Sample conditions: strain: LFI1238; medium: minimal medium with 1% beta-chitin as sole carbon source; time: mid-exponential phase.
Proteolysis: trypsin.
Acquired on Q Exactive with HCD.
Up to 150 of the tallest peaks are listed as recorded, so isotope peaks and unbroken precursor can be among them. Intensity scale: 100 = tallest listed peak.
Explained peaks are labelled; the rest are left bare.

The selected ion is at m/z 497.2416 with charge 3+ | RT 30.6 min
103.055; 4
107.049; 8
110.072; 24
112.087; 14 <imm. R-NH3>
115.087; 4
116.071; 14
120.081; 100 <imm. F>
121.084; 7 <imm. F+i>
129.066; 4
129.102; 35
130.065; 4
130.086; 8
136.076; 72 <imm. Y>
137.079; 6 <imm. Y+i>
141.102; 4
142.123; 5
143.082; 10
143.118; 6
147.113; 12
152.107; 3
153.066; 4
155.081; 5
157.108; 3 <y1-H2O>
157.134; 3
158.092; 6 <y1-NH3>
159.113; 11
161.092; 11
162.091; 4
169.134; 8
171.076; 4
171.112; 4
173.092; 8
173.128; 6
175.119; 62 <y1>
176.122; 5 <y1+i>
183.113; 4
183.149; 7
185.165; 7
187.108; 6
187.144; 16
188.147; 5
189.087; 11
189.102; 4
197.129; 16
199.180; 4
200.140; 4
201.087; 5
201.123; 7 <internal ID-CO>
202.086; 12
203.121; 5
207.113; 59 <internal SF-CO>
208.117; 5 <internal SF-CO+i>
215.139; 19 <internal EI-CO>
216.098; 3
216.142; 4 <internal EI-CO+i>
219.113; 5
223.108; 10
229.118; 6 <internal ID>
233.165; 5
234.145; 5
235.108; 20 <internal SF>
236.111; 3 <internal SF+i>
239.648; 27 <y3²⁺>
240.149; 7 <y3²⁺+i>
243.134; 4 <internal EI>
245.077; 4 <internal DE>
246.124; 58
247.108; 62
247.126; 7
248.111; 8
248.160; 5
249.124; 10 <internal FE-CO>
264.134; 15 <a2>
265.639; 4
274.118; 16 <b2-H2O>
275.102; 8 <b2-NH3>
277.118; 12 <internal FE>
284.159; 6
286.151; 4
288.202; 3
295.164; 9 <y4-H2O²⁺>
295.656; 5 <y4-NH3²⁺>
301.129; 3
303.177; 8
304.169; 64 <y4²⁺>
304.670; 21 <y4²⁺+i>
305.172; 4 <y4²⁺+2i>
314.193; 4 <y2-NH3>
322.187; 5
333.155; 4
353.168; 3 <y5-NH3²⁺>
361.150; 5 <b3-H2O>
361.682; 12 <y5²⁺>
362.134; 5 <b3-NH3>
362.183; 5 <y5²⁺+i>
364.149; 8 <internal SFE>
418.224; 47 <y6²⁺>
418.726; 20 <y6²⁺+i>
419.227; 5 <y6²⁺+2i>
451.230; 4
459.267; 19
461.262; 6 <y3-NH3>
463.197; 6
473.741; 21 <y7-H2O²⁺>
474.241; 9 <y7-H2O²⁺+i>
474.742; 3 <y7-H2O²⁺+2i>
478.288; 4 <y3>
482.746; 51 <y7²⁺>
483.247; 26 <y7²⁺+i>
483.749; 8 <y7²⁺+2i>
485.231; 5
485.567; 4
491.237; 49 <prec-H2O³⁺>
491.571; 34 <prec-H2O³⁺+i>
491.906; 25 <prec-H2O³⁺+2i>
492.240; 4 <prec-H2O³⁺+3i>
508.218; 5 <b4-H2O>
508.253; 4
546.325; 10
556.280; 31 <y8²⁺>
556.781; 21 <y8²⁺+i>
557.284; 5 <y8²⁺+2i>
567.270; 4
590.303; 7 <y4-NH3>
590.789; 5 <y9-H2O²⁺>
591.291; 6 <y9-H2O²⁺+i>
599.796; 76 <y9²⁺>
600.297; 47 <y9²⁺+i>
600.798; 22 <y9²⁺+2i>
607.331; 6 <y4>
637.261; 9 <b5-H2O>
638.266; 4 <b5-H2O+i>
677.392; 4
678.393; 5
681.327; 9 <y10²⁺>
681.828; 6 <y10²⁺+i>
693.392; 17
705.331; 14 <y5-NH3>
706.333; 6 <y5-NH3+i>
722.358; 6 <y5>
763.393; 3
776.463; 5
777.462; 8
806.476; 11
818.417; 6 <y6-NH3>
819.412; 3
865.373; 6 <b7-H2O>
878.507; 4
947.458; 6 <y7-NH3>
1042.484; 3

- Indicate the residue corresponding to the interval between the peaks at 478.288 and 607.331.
  The residue matching the gap of 129.043 is glutamate (E), residue mass 129.043.

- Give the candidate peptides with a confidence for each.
  * QYSFEIDEFRR | high

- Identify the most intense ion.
  Assignment for m/z 120.081: imm. F, i.e. the immonium ion of phenylalanine.

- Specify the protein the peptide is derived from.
  3-isopropylmalate dehydratase small subunit (leuD, B6ELJ7), residues 158 to 168.

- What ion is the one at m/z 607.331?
  m/z 607.331 is identified as y4, representing the last 4 residues (EFRR), charge 1+.

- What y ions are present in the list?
  y1, y3, y4, y5, y6, y7, y8, y9 and y10.